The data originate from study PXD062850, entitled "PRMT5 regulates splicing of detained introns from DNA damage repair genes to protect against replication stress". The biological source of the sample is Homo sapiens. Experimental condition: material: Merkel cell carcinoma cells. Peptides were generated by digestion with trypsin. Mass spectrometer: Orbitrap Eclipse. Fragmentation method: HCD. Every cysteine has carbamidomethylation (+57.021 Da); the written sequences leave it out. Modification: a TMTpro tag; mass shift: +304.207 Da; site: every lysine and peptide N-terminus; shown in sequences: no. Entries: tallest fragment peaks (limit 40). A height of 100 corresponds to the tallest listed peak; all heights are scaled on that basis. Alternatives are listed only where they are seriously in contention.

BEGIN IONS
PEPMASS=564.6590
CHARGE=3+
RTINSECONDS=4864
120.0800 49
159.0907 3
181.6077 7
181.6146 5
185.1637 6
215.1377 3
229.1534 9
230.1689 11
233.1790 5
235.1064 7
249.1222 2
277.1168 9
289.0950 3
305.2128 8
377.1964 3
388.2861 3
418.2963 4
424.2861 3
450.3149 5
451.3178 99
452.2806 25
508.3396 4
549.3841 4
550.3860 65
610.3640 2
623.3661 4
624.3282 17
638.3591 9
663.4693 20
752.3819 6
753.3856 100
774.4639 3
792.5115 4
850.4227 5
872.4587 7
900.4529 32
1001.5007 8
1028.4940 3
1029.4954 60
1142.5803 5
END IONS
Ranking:
- FWDFELVK (99%)
Mods: only the fixed ones | Formula: C71[13C]14H124N12[15N]4O19 | Precursor mass error: -1.7 ppm | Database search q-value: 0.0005 | From protein: WD repeat-containing protein 3 (WDR3, Q9UNX4) | Position in protein: 522-529 | Protein's organism: Homo sapiens | Order not fixed by the main ion series: none
What each peak is: 451.3178: y1, 550.3860: y2, 663.4693: y3, 792.5115: y4, 452.2806: b1, 638.3591: b2, 753.3856: b3, 900.4529: b4, 1029.4954: b5, 1142.5803: b6, 424.2861: a1, 610.3640: a2, 872.4587: a4, 1001.5007: a5, 249.1222: int FE-CO, 277.1168: int FE, 120.0800: imm. F, 159.0907: imm. W, 305.2128: whole tag